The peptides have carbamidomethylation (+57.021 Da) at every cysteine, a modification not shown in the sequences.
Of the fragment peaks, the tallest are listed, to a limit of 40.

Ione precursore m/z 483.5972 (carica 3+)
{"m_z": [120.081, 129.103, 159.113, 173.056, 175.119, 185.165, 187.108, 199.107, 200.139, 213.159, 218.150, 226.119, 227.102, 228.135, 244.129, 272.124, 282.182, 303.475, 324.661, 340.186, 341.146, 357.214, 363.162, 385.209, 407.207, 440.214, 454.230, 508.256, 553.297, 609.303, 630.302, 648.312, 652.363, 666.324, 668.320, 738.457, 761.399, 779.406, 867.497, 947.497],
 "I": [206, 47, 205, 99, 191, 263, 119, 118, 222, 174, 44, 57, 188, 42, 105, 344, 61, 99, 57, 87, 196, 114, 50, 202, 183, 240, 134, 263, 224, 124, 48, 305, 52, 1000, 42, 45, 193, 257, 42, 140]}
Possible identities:
  N[+0.9840]GVLVSVLGTTTMR (firm, 98%)
Molecular formula: C61H109N17O21S | Precursor mass error: -0.5 ppm | Bond coverage: 9 of 13 | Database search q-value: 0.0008 | Order taken from the database: N1-G2, V5-V7, T12-M13
What each peak is: internal VS-CO at 159.113 | b2 at 173.056 | y1 at 175.119 | internal VL-CO at 185.165 | internal VS at 187.108 | internal VL at 213.159 | a3 at 244.129 | b3 at 272.124 | y6-H2O²⁺ at 324.661 | a4 at 357.214 | b4 at 385.209 | y3 at 407.207 | y4 at 508.256 | b6-H2O at 553.297 | y5 at 609.303 | y6-H2O at 648.312 | b7-H2O at 652.363 | y6 at 666.324 | y7-H2O at 761.399 | y7 at 779.406 | y9-H2O at 947.497

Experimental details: The biological source of the sample is Homo sapiens. The study asks whether elexacaftor/tezacaftor/ivacaftor (ETI) modulator therapy shifts the cystic fibrosis sputum proteome toward health. Sputum from people with cystic fibrosis was sampled before and after starting ETI and compared with sputum from healthy volunteers and with repeat samples from patients not eligible for ETI, using label-free proteomics. Recorded for this sample: material: sputum. Enzymatic digestion was performed using trypsin. The mass spectrometer used for acquisition was Q Exactive HF.